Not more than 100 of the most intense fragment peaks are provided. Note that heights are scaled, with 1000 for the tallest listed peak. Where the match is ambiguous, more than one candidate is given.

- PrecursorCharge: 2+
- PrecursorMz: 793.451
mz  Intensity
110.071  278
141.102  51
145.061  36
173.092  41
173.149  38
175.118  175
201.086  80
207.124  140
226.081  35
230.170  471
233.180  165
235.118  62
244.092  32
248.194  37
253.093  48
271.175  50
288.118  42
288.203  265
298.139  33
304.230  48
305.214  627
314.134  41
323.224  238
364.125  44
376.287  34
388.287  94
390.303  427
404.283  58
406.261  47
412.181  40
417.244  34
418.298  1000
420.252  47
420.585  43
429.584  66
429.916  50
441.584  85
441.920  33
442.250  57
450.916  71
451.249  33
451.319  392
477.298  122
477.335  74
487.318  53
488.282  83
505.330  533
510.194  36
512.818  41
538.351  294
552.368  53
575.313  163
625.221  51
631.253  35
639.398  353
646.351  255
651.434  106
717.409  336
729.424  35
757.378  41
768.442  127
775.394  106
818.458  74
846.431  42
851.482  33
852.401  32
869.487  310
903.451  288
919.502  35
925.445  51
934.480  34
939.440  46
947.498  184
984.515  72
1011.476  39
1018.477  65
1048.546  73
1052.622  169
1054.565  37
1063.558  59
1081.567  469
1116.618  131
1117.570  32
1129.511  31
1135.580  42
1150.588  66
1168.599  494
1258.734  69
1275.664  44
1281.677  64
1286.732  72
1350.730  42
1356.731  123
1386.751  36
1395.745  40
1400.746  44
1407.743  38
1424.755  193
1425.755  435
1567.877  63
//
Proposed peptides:
1) (+304.21)-ISPDTETSK(+304.21) (0.99)
PTMs: a TMTpro tag on the N-terminus and a TMTpro tag on K9
Monoisotopic mass: 1584.8856 Da
Explained intensity: 49%
Backbone bonds with an ion: 8 of 8
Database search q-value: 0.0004
From protein: Trans-Golgi network integral membrane protein 1 (Tgoln1, Q62313)
Organism: Mus musculus
Order not shown by the fragments: none
Assignments: 305.214 (tag ion), 314.134 (PDT internal), 390.303 (a1), 418.298 (b1), 451.319 (y1), 477.335 (a2), 487.318 (b2-H2O), 505.330 (b2), 538.351 (y2), 631.253 (PDTETS internal), 639.398 (y3), 717.409 (b4), 768.442 (y4), 818.458 (b5), 851.482 (y5-H2O), 869.487 (y5), 919.502 (a6), 947.498 (b6), 984.515 (y6), 1048.546 (b7), 1063.558 (y7-H2O), 1081.567 (y7), 1117.570 (b8-H2O), 1135.580 (b8), 1150.588 (y8-H2O), 1168.599 (y8)

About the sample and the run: The sample was obtained from Mus musculus. Sample details: strain: C57BL/6J; genotype: wild type; mixed in run: ages 6, 15, 24 and 30 months. Peptides were produced with trypsin as the protease. The instrument in this experiment was Orbitrap Fusion Lumos.